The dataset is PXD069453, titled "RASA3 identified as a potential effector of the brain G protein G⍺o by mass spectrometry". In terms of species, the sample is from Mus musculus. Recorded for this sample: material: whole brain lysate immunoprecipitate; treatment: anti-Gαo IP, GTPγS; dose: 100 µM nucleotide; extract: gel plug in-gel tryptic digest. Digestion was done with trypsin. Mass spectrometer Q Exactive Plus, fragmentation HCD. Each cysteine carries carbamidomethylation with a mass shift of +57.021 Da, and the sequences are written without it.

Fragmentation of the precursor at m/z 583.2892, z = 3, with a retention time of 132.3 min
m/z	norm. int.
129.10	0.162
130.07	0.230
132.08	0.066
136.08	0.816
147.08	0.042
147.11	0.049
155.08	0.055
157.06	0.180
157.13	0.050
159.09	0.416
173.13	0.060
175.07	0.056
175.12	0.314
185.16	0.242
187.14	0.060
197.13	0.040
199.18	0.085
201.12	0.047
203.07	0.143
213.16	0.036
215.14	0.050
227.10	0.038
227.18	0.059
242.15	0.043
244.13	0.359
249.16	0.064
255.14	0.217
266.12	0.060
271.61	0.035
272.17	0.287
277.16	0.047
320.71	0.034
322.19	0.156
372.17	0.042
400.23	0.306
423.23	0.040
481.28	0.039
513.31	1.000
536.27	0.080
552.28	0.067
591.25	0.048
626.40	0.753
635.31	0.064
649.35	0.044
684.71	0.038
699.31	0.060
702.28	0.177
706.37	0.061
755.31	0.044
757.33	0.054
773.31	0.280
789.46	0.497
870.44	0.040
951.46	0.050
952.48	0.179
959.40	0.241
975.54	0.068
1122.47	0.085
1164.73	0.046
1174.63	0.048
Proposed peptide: SDSFHQAWYLLQPR - 0.99
Modified residues: none | Molecular formula: C81H114N22O22 | Calculated monoisotopic mass: 1746.8478 Da | Precursor mass error: -1.2 ppm
Fragment annotation:
imm Y: 136.08
imm W: 159.09
a2: 175.07
y1: 175.12
LL-CO internal: 199.18
b2: 203.07
LL internal: 227.18
LQ internal: 242.15
y2-NH3: 255.14
HQ internal: 266.12
y2: 272.17
SFH internal: 372.17
y3: 400.23
y4: 513.31
y5: 626.40
b6: 702.28
b7-H2O: 755.31
y6: 789.46
b8: 959.40
y7: 975.54
b9: 1122.47
y9: 1174.63